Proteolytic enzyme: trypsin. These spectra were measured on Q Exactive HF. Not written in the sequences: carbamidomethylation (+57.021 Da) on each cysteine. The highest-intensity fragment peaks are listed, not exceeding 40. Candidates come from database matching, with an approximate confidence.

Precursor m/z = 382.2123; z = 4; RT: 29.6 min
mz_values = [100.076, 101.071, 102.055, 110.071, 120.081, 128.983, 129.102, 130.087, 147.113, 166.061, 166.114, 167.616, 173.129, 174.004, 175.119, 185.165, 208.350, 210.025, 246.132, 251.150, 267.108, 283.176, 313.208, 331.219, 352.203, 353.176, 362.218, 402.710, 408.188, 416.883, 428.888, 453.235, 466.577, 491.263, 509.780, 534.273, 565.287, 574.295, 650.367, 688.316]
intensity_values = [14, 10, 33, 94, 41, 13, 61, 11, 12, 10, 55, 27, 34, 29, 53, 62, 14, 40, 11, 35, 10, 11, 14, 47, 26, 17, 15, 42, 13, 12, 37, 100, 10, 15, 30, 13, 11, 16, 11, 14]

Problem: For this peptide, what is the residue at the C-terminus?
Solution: R, that is, arginine.

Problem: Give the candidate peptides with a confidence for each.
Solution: KLHELTVMQDRR - 0.99

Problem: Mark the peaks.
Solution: Q immonium (101.071); E immonium (102.055); H immonium (110.071); y2++ (166.114); y1 (175.119); b4-NH3++ (246.132); internal-LH (251.150); internal-HE (267.108); y2-H2O (313.208); y2 (331.219); y5++ (353.176); b3-NH3 (362.218); y6++ (402.710); y10+++ (428.888); y7++ (453.235); y11+++ (466.577); b4-NH3 (491.263); y8++ (509.780); y9-H2O++ (565.287); y4 (574.295); y5-NH3 (688.316)

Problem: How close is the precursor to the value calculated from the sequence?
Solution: Referenced to the computed m/z of 382.2121, the error is +0.4 ppm.

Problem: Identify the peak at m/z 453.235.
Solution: m/z 453.235 corresponds to y7++, i.e. the last 7 residues (TVMQDRR), charge 2+.

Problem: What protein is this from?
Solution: Kinesin-1 heavy chain (KIF5B, P33176), residues 764 to 775.